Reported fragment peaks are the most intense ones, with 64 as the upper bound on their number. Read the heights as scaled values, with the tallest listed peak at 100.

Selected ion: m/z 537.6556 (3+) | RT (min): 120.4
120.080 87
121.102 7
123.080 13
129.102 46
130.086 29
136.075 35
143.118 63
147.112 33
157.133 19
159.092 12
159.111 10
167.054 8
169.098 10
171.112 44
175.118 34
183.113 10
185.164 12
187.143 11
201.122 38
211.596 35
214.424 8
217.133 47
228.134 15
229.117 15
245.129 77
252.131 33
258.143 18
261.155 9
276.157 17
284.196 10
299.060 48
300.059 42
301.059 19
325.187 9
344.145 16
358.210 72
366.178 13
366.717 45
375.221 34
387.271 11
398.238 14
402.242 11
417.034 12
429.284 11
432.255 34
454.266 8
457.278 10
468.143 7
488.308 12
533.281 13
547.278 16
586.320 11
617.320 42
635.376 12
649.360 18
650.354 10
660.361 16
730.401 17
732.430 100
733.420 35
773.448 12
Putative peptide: AVLNPATLVPFLVEK (0.99)
Formula: C77H127N17O20
Precursor error: +0.4 ppm
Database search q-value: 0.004
Observed mass: 1609.945 Da
Order not shown by the fragments: A1-V2, P5-V9
Ions assigned: immonium F at 120.080, y1-18 at 129.102, y1-17 at 130.086, a2 at 143.118, y1 at 147.112, internal-PA at 169.098, b2 at 171.112, internal-VE-28 at 201.122, internal-PF-28 at 217.133, internal-LN at 228.134, internal-VE at 229.117, internal-PF at 245.129, y2-18 at 258.143, y2 at 276.157, b3 at 284.196, internal-LNP at 325.187, internal-PFL at 358.210, y6(2+) at 366.717, y3 at 375.221, b4 at 398.238, internal-LVPF at 457.278, y4 at 488.308, internal-PFLVE at 586.320, y5 at 635.376, b7-18 at 649.360, b7-17 at 650.354, y6 at 732.430

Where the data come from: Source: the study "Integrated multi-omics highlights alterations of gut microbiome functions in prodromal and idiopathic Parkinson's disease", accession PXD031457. Sample conditions: organism: human gut metagenome; material: feces. Digestion enzyme: trypsin. The experiment used Q Exactive HF as its mass spectrometer.